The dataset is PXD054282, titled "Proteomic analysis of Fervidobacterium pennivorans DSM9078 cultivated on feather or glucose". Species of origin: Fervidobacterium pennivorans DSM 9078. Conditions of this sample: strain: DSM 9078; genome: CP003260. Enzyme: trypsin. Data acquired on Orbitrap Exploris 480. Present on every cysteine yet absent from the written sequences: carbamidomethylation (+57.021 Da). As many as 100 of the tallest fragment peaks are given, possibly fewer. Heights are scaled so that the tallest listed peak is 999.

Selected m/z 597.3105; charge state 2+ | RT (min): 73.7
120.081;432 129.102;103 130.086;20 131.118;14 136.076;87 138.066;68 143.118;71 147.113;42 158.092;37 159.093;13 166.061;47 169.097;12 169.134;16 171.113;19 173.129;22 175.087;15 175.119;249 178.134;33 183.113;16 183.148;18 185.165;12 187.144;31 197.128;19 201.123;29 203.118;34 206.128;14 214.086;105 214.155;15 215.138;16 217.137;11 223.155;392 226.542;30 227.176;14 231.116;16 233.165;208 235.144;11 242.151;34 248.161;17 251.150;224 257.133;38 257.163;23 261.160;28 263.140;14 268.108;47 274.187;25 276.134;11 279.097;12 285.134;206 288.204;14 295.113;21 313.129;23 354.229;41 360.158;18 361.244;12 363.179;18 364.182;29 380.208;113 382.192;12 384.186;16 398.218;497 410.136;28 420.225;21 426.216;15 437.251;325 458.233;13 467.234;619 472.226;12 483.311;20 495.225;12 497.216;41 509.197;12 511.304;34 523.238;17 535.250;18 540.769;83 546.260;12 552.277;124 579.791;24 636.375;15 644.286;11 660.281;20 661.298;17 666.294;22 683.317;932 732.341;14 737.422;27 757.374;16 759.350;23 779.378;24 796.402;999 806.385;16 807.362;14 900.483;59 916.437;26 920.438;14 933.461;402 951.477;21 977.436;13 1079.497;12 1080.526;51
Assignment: LFHIMDYVR
Estimated probability: 99%
Formula: C56H84N14O13S
Share of listed intensity explained: 80%
Backbone bonds with an ion: 8 of 8
Peptide ends: one end was not made by the enzyme
Peak labels:
  796.402 y6
  683.317 y5
  467.234 y7++
  398.218 b3
  120.081 immonium F
  933.461 y7
  223.155 HI-CO internal
  437.251 y3
  175.119 y1
  251.150 HI internal
  233.165 a2
  285.134 FH internal
  552.277 y4
  380.208 b3-H2O
  136.076 immonium Y
  540.769 y8++
  1080.526 y8
  497.216 HIMD internal
  158.092 y1-NH3
  511.304 b4
  261.160 b2
  410.136 MDY internal
  916.437 y7-NH3
  274.187 y2
  779.378 y6-NH3
  257.163 y2-NH3
  666.294 y5-NH3
  420.225 y3-NH3
  483.311 a4
  360.158 IMD internal
  535.250 y4-NH3
  757.374 b6
  263.140 YV internal
  920.438 b7
  458.233 y7-H2O++
  382.192 HIM internal
  279.097 DY internal
  235.144 YV-CO internal